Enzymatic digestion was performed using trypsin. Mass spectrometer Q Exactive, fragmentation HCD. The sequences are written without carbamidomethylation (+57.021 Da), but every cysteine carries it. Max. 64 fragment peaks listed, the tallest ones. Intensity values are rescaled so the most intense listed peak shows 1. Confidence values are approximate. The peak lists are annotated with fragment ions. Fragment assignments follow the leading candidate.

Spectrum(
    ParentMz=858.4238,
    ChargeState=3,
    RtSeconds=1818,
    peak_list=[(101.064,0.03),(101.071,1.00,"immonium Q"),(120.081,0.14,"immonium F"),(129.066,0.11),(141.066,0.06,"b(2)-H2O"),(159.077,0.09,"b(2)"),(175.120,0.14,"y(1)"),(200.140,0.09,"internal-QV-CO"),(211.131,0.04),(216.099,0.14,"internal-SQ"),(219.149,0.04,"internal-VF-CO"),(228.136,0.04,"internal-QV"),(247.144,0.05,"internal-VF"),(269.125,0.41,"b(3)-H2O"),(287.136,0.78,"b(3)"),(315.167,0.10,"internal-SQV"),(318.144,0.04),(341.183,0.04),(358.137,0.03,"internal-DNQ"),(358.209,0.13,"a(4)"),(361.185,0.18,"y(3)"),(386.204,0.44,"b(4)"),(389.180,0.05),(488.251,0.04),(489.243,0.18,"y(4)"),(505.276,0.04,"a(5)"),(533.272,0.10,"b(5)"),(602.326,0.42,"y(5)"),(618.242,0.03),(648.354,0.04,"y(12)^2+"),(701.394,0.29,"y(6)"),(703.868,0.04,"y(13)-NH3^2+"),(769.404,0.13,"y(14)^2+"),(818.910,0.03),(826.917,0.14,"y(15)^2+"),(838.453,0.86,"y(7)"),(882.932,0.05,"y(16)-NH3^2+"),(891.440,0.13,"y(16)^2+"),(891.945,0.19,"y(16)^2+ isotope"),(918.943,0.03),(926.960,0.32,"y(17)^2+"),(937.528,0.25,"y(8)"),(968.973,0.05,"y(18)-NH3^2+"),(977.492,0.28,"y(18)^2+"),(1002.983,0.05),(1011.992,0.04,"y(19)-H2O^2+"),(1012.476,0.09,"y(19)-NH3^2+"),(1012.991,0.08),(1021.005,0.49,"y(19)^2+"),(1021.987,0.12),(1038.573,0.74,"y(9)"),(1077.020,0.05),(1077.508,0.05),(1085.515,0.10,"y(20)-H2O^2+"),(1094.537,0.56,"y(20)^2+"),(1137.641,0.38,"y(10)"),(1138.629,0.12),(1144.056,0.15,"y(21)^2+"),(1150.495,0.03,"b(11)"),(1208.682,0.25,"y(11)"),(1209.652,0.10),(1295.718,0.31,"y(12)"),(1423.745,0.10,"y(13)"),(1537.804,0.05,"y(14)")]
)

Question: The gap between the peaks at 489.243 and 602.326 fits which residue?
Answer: The difference is 113.083, which corresponds to leucine or isoleucine (L/I), residue mass 113.084.

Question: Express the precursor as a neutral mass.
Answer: Neutral mass = 3 × (m/z − 1.00728) = 2572.250 Da.

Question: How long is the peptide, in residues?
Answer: Residues: 24.

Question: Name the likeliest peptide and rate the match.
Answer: ASQVFSTAEDNQSAVTVHVLQGER
Confidence in the match: very strong, 99%

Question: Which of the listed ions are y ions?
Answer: y1, y3, y4, y5, y6, y7, y8, y9, y10, y11, y12, y13, y14, y15, y16, y17, y18, y19, y20 and y21.

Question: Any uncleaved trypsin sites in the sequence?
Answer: Missed sites: 0.